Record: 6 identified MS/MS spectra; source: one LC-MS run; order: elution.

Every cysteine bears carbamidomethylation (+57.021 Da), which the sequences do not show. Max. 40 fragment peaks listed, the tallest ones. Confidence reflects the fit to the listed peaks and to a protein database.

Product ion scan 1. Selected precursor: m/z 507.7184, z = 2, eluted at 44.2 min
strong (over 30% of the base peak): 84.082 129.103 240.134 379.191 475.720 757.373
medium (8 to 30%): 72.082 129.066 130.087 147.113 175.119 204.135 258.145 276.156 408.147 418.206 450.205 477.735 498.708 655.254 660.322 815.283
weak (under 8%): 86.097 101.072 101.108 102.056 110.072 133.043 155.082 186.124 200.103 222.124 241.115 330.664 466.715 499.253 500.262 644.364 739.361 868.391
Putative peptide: DGGDRYM[+15.9949]GK
Posterior probability: 90%
Competing matches: none found
Share of listed intensity explained: 49%
Bond coverage: 3 of 8
Peak annotations:
84.082: immonium K-NH3
101.108: immonium K
129.103: y1-H2O
130.087: y1-NH3
147.113: y1
186.124: y2-H2O
204.135: y2
418.206: y8-CH4SO++
450.205: y8++
475.720: parent-CH4SO++
498.708: parent-H2O++

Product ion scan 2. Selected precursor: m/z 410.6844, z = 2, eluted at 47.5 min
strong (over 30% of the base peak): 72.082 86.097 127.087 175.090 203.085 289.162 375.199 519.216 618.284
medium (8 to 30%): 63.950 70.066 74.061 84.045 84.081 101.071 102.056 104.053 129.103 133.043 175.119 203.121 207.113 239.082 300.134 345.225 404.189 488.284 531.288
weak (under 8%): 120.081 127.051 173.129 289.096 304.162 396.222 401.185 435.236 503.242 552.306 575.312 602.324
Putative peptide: AMVDDNR
Posterior probability: 99%
Competing matches: none found
Share of listed intensity explained: 47%
Bond coverage: 5 of 6
Peak annotations:
72.082: immonium V
104.053: immonium M
175.090: a2
175.119: y1
203.085: b2
289.162: y2
404.189: y3
519.216: y4
618.284: y5

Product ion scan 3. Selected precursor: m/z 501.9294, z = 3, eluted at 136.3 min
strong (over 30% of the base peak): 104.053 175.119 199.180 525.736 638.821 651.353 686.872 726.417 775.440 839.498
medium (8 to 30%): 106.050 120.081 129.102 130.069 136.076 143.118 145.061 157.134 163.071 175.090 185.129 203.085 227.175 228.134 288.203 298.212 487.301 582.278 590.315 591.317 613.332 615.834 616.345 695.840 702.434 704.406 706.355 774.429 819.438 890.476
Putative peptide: MAACLRDGEIVLR
Posterior probability: 90%
Competing matches: none found
Share of listed intensity explained: 33%
Bond coverage: 5 of 12
Peak annotations:
104.053: immonium M
175.090: a2
175.119: y1
203.085: b2
288.203: y2
615.834: y10++
651.353: y11++
686.872: y12++

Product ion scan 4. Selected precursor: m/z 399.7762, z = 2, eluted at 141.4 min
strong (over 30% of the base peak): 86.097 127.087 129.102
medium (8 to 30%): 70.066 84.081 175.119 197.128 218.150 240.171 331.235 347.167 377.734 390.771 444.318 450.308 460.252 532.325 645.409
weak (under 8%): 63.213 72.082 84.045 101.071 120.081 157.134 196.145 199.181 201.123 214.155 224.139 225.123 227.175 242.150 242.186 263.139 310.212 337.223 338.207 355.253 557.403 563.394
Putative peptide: QLLLLKA
Posterior probability: 99%
Competing matches: none found
Share of listed intensity explained: 47%
Bond coverage: 5 of 6
Peak annotations:
84.045: immonium Q-NH3
84.081: immonium K-NH3
86.097: immonium L/I
101.071: a1
199.181: int. LL-CO
201.123: y2-NH3
214.155: a2
218.150: y2
224.139: b2-H2O
225.123: b2-NH3
227.175: int. LL
242.150: b2
242.186: int. LK
331.235: y3
337.223: b3-H2O
338.207: b3-NH3
355.253: b6++
390.771: parent-H2O++
444.318: y4
450.308: b4-H2O
557.403: y5
563.394: b5-H2O

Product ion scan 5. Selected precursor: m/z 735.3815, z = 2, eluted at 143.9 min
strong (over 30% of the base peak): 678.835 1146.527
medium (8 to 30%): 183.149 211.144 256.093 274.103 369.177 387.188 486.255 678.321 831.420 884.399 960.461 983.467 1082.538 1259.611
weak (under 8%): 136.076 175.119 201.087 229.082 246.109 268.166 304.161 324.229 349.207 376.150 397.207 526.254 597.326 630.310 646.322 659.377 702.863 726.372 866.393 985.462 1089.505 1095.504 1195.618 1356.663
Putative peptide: IPLGEEGDELIER
Posterior probability: 99%
Competing matches: none found
Share of listed intensity explained: 58%
Bond coverage: 9 of 12
Peak annotations:
175.119: y1
183.149: a2
211.144: b2
268.166: int. PLG
304.161: y2
324.229: b3
397.207: int. PLGE
526.254: int. PLGEE
630.310: y11++
659.377: y5
678.835: y12++
726.372: parent-H2O++
831.420: y7
960.461: y8
1089.505: y9
1146.527: y10
1259.611: y11
1356.663: y12

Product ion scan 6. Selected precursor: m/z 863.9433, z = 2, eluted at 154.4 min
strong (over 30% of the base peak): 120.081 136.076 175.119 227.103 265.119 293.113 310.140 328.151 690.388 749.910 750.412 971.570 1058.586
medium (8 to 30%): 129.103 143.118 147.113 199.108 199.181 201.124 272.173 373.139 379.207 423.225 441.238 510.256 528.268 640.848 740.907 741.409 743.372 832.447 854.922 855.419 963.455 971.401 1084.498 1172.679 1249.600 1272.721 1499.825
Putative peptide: LQHVLM[+15.9949]DLGDLDSVR
Posterior probability: 90%
Competing matches: none found
Share of listed intensity explained: 12%
Bond coverage: 4 of 14
Peak annotations:
175.119: y1
379.207: b3
743.372: y13++
854.922: parent-H2O++
855.419: parent-NH3++
1249.600: y11

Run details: Conditions of this sample: organism: Synechococcus; treatment: cyanophage infection. Digestion of the proteins employed trypsin. Instrument used: Q Exactive. Fragmentation used: HCD.